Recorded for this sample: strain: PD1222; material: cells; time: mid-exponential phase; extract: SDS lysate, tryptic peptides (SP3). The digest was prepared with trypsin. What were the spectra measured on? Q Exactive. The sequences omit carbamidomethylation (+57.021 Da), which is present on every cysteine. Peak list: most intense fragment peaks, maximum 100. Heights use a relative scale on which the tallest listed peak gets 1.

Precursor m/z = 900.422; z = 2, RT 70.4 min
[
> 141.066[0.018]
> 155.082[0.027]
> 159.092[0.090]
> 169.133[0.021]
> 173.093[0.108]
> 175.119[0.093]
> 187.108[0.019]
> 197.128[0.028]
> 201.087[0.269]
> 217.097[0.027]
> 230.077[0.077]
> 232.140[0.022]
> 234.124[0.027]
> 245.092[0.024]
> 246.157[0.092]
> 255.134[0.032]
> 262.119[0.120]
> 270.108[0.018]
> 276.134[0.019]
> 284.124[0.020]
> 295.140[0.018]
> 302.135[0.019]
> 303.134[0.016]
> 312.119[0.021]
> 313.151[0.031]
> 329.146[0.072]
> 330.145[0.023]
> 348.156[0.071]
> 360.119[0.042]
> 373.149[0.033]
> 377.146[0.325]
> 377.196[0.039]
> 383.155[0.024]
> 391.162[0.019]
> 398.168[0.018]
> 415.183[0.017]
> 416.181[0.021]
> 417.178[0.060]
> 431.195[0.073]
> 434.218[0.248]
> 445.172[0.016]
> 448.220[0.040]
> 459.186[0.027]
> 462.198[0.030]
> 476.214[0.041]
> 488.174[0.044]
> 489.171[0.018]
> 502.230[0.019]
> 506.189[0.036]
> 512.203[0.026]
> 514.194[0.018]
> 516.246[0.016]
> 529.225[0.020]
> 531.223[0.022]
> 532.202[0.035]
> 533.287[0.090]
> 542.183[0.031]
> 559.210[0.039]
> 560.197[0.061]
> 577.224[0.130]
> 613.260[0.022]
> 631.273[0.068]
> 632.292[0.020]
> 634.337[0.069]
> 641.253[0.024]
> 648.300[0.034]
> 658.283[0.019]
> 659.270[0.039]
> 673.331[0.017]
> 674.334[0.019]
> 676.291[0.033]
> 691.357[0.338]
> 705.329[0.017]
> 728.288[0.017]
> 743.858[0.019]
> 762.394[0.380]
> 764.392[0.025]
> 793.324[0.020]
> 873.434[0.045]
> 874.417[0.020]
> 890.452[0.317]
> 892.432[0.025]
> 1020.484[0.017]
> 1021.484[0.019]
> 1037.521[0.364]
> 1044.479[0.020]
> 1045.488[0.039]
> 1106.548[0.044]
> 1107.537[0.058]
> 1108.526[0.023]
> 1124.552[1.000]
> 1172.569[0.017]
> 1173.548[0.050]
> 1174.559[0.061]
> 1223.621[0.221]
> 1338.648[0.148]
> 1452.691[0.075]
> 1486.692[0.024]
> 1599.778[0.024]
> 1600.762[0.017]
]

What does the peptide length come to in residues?
It has 17 residues.

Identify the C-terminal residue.
Arginine, symbol R.

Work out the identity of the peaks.
175.119 (y1) | 246.157 (y2) | 377.196 (y3) | 434.218 (y4) | 533.287 (y5) | 634.337 (y6) | 691.357 (y7) | 762.394 (y8) | 890.452 (y9) | 1037.521 (y10) | 1124.552 (y11) | 1223.621 (y12) | 1338.648 (y13) | 1452.691 (y14) | 201.087 (b2) | 348.156 (b3) | 462.198 (b4) | 577.224 (b5) | 676.291 (b6) | 674.334 (y7-17) | 873.434 (y9-17) | 1106.548 (y11-18) | 330.145 (b3-18) | 445.172 (b4-17) | 559.210 (b5-18) | 560.197 (b5-17) | 658.283 (b6-18) | 659.270 (b6-17) | 173.093 (a2) | 648.300 (a6) | 187.108 (internal-VS) | 230.077 (internal-ND) | 234.124 (internal-FN-28) | 262.119 (internal-FN) | 276.134 (internal-FQ) | 284.124 (internal-DVS-18) | 302.135 (internal-DVS) | 329.146 (internal-NDV) | 373.149 (internal-EFN-18) | 377.146 (internal-FND) | 391.162 (internal-EFN) | 416.181 (internal-NDVS) | 476.214 (internal-FNDV) | 506.189 (internal-EFND)

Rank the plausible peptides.
AEFNDVSFQAGTVGMAR
Reliability: 0.99

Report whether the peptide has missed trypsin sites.
No site was missed.

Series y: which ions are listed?
y1, y2, y3, y4, y5, y6, y7, y8, y9, y10, y11, y12, y13 and y14.